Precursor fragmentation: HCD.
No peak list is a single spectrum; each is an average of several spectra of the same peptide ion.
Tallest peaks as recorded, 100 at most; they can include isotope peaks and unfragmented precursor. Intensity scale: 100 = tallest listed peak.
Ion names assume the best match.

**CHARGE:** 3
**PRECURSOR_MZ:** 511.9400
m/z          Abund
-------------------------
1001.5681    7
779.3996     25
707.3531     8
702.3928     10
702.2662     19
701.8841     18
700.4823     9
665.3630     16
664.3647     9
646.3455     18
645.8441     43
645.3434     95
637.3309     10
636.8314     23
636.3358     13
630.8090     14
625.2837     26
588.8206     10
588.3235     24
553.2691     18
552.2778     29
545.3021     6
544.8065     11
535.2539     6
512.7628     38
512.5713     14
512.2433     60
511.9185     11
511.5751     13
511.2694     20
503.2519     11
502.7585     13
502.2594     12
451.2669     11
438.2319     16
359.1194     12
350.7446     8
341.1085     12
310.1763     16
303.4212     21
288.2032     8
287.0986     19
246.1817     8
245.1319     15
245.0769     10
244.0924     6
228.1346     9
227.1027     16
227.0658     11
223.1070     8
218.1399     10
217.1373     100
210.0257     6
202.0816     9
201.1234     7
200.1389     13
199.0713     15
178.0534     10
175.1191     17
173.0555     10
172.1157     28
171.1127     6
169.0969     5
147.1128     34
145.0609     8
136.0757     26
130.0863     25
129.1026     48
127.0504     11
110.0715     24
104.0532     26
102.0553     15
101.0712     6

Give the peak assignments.
y1 = 147.1128, y2 = 246.1817, y6 = 700.4823, y6++ = 350.7446, y9 = 1001.5681, y10++ = 544.8065, y11++ = 588.3235, y12++ = 645.3434, y13++ = 701.8841, b2 = 245.1319, y1-H2O = 129.1026, y1-NH3 = 130.0863, y12-H2O++ = 636.3358, y12-NH3++ = 636.8314, a2 = 217.1373, internal GI = 171.1127, internal IN-CO = 200.1389, internal NS = 202.0816, internal IN = 228.1346, immonium M = 104.0532, a2 M+1 = 218.1399, y10++ M+1 = 545.3021, y11++ M+1 = 588.8206, y12-NH3++ M+1 = 637.3309, y12++ M+1 = 645.8441, y12++ M+2 = 646.3455, y13++ M+1 = 702.3928

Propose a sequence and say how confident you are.
MINSSADDKRGIVK (99%)

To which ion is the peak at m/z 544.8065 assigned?
The m/z 544.8065 peak is y10++, meaning the last 10 residues (SADDKRGIVK), charge 2+.

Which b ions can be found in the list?
b2.